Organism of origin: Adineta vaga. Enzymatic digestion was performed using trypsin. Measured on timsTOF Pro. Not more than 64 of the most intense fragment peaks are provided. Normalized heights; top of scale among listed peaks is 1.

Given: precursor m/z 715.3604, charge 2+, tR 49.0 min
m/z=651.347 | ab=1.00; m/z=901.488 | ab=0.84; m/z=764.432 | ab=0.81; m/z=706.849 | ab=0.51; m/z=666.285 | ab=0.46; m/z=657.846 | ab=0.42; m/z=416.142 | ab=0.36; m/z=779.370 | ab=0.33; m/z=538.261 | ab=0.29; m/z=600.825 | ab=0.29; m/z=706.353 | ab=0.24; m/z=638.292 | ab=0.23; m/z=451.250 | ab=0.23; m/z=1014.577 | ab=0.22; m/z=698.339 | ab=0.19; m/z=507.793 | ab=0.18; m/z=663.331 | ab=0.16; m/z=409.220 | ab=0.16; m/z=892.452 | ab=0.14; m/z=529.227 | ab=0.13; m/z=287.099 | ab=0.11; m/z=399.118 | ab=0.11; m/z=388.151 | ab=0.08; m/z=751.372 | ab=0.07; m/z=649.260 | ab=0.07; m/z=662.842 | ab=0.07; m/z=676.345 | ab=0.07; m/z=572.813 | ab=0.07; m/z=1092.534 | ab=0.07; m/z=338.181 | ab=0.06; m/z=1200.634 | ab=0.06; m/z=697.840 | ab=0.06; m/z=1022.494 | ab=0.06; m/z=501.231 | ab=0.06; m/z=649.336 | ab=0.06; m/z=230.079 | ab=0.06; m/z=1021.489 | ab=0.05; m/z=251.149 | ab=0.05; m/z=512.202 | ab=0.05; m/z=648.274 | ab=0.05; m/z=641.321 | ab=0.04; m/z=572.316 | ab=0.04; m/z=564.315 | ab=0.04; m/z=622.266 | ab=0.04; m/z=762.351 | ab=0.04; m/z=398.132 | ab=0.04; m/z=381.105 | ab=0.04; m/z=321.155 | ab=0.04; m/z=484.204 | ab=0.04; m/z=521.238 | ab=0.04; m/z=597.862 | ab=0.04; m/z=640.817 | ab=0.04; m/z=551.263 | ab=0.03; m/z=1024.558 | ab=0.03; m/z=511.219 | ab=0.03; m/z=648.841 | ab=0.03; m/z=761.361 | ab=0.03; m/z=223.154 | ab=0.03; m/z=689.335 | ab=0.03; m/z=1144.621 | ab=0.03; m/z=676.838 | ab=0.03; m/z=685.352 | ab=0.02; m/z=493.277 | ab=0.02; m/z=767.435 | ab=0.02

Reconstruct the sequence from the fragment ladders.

Converting the precursor at m/z 715.3604 (2+) to neutral mass gives 1428.706 Da.

y series (read from the C-terminus; start 19.018, water plus a proton):
y2 338.181: +319.163 = a gap consistent with R + Y
y3 409.220: +71.039 = A
y4 538.261: +129.041 = E
y5 651.347: +113.086 = L/I
y6 764.432: +113.085 = L/I
y7 901.488: +137.056 = H
y8 1014.577: +113.089 = L/I
y10 1200.634: +186.057 = a gap consistent with A + D, or E + G
Step from the last y ion to MH+: 229.08 = a gap consistent with D + N

b series from the N-terminal end, starting value H+ (1.007):
b2 230.079: +229.072 = a gap consistent with D + N
b3 287.099: +57.020 = G
b4 416.142: +129.043 = E
b5 529.227: +113.085 = L/I
b6 666.285: +137.058 = H
b7 779.370: +113.085 = L/I
b8 892.452: +113.082 = L/I
b9 1021.489: +129.037 = E
b10 1092.534: +71.045 = A
Whole peptide (MH+, less water) minus the last b ion: 319.17 = a gap consistent with R + Y

Putting the steps together: (229.072 Da)GELHLLEA(319.163 Da). This is not a full sequence. Any L could be I.

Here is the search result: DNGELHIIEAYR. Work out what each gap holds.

Gap 229.072 -> DN (229.070)
Gap 319.163 -> YR (319.164)
Whole peptide: calculated 1428.700 Da, measured 1428.706.

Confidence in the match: secure, 99%
Assignments: internal LH-CO 223.154, b2 230.079, internal LH 251.149, b3 287.099, y2-NH3 321.155, y2 338.181, b4-H2O 398.132, b4-NH3 399.118, y3 409.220, b4 416.142, y7++ 451.250, internal ELHI 493.277, a5 501.231, y8++ 507.793, b5-H2O 511.219, b5-NH3 512.202, y4-NH3 521.238, b5 529.227, y4 538.261, y9++ 572.316, y10++ 600.825, a6 638.292, b6-H2O 648.274, y11-H2O++ 648.841, b6-NH3 649.260, y11-NH3++ 649.336, y5 651.347, y11++ 657.846, b6 666.285, prec-H2O++ 706.353, prec-NH3++ 706.849, a7 751.372, b7-H2O 761.361, b7-NH3 762.351, y6 764.432, b7 779.370, b8 892.452, y7 901.488, y8 1014.577, b9 1021.489, b9 isotope 1022.494, b10 1092.534, y10 1200.634